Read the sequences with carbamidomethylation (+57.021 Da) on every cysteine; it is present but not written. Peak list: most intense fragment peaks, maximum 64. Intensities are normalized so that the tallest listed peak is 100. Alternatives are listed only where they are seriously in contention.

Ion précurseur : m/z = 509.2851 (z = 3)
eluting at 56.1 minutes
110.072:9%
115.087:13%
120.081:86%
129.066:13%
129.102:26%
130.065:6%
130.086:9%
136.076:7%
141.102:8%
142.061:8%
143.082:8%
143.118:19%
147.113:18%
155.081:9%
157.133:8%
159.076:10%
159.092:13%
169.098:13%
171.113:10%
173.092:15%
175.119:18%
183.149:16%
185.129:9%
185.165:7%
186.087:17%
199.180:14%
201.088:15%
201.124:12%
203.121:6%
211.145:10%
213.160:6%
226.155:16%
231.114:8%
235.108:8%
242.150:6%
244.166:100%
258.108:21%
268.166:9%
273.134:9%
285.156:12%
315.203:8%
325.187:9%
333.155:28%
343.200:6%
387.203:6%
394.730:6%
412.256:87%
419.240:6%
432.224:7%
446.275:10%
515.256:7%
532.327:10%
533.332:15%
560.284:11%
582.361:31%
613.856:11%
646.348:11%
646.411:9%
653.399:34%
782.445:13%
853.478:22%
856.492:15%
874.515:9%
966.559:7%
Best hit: GAFGQVLAEAGLPAPK
How sure: very strong, 98%
Runners-up: none close
Error: +2.3 ppm; Matched intensity: 71%; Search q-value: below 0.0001; Protein: Carbamoyl phosphate synthase large chain (carB, A0ABY6I2E7); Location: 679-694; Observed mass: 1524.833 Da; Order not shown by the fragments: G1-A2, F3-G4, Q5-V6, G11-L12
Annotated peaks: 120.081 (imm(F)), 129.066 (b2+), 129.102 (y1-H2O+), 130.086 (y1-NH3+), 141.102 (int PA-CO), 143.118 (int GL-CO), 147.113 (y1+), 157.133 (int LA-CO), 169.098 (int PA), 171.113 (int GL), 173.092 (int AE-CO), 183.149 (int LP-CO), 185.129 (int LA), 185.165 (int VL-CO), 186.087 (int GQ), 201.088 (int AE), 211.145 (int LP), 213.160 (int VL), 226.155 (y2-H2O+), 242.150 (int AGL), 244.166 (y2+), 258.108 (int EAG), 268.166 (int GLP), 285.156 (int GQV), 315.203 (y3+), 333.155 (b4+), 412.256 (y4+), 432.224 (int FGQV), 560.284 (b6+), 582.361 (y6+), 653.399 (y7+), 782.445 (y8+), 853.478 (y9+), 966.559 (y10+)

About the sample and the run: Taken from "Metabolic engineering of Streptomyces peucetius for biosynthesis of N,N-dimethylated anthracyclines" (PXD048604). Organism of origin: Streptomyces peucetius subsp. caesius. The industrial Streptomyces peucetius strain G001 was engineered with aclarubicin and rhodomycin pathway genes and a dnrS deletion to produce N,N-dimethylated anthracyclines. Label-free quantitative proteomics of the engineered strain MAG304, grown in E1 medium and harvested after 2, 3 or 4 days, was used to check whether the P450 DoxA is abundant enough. Enzymatic digestion was performed using trypsin. For these measurements the instrument was Q Exactive HF and fragmentation was done by HCD.